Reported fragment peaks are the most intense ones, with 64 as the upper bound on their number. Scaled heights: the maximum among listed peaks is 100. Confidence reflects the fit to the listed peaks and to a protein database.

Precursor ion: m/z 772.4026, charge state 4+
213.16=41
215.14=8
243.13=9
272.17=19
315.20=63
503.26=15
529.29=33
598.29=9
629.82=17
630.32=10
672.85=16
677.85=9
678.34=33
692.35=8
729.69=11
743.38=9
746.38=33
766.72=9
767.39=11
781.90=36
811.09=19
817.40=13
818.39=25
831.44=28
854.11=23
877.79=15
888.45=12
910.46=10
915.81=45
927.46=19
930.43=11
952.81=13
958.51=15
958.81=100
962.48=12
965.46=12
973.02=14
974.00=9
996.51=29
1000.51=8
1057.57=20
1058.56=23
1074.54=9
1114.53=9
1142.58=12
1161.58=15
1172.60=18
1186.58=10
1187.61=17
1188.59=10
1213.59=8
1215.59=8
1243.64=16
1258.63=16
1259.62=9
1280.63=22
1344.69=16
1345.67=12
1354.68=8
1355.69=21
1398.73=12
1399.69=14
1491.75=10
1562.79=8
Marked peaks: 213.16 (b2), 215.14 (int LE-CO), 243.13 (int LE), 315.20 (y3), 503.26 (y5), 529.29 (y10 2+), 672.85 (y13 2+), 746.38 (y14 2+), 781.90 (y15 2+), 811.09 (y24 3+), 831.44 (y16 2+), 854.11 (y25 3+), 877.79 (y26 3+), 915.81 (y27 3+), 958.81 (y28 3+), 973.02 (y19 2+), 996.51 (y29 3+), 1057.57 (y10), 1142.58 (b11), 1172.60 (y11), 1186.58 (b23 2+), 1187.61 (y23 2+), 1243.64 (y12), 1344.69 (y13), 1491.75 (y14), 1562.79 (y15)
Best match: VLENAEGARTTPSVVAFTADGERLVGMPAK
Confidence in the match: 99%
Modified residues: none
Formula: C133H220N38O44S
Mass error: -1.7 ppm
Intensity explained: 57%
Backbone bonds with an ion: 18 of 29
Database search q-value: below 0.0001
Precursor neutral mass: 3085.581 Da
Residues the ladder does not order: A8-T11, P12-V14, G21-R23, L24-V25, G26-M27, P28-K30

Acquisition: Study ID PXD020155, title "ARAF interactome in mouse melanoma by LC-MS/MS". The sample was prepared from Mus musculus. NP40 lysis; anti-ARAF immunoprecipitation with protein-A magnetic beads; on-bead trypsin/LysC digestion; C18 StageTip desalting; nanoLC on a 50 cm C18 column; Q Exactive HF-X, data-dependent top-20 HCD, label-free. The sample: strain: NRAS-mutated mouse melanoma cells; material: cultured melanoma cells; medium: HAM F-12 with 10% fetal bovine serum; extract: anti-ARAF immunoprecipitation, on-bead tryptic digest. Digestion was done with trypsin. Run on Q Exactive HF-X, fragmented with HCD.